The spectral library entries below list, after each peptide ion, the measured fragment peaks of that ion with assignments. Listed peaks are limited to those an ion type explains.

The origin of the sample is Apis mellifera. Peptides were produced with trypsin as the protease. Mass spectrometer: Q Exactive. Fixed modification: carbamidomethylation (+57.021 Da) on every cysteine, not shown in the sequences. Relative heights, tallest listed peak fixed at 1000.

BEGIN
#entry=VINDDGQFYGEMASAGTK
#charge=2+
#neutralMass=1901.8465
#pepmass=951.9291
M/Z	Abundance	label
129.10	274	y1-H2O+
136.08	192	Imm-Y
147.11	300	y1+
185.16	1000	a2+
213.16	258	b2+
305.18	266	y3+
343.16	279	internal IND
402.13	260	internal NDDG
463.25	349	y5+
534.29	430	y6+
665.32	376	y7+
851.39	765	y9+
1014.47	444	y10+
1161.51	469	y11+
END
Reliability: 99%